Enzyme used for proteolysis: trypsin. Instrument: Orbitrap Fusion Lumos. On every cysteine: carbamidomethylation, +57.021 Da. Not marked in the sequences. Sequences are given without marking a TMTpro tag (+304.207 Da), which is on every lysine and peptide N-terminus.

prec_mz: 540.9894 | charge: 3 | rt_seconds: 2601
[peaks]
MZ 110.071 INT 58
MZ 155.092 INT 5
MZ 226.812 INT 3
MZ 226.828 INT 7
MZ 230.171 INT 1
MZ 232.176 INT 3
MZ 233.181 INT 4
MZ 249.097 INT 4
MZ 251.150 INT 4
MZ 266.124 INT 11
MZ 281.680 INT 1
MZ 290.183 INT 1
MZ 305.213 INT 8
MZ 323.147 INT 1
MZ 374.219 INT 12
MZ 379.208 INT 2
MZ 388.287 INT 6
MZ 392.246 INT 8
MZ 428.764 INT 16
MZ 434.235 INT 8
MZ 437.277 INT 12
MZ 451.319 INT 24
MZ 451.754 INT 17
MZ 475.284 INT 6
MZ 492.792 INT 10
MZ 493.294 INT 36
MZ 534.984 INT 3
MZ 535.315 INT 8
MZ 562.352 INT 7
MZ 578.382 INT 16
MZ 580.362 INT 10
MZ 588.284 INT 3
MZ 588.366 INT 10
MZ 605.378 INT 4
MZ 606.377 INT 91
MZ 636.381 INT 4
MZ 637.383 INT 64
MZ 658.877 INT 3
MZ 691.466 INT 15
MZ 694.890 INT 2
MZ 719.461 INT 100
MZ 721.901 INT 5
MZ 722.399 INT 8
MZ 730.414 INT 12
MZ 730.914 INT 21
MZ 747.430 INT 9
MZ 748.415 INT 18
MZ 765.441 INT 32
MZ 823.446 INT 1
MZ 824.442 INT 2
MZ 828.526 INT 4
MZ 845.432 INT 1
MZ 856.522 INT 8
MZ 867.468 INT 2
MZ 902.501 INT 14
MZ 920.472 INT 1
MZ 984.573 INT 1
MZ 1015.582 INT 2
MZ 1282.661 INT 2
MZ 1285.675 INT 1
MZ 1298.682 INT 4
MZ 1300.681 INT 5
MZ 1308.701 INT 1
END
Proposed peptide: STLIHQGEK
Certainty: very high
Elemental formula: C59[13C]14H123N15[15N]4O21 | Explained intensity: 82% | Bonds covered: 8 of 8 | Precursor neutral mass: 1619.946 Da | Residues the ladder does not order: none
Peak identities: 110.07 (H immonium); 251.15 (IH internal); 266.12 (HQ internal); 281.68 (y2-H2O 2+); 305.21 (whole tag); 323.15 (HQG internal); 374.22 (y4-H2O 2+); 379.21 (IHQ internal); 392.25 (b1); 428.76 (b5 2+); 451.32 (y1); 451.75 (y5 2+); 475.28 (b2-H2O); 492.79 (b6 2+); 493.29 (b2); 534.98 (precursor-H2O 3+); 535.32 (precursor-NH3 3+); 562.35 (y2-H2O); 578.38 (a3); 580.36 (y2); 588.37 (b3-H2O); 606.38 (b3); 637.38 (y3); 691.47 (a4); 719.46 (b4); 747.43 (y4-H2O); 748.42 (y4-NH3); 765.44 (y4); 828.53 (a5); 856.52 (b5); 902.50 (y5); 984.57 (b6); 1015.58 (y6)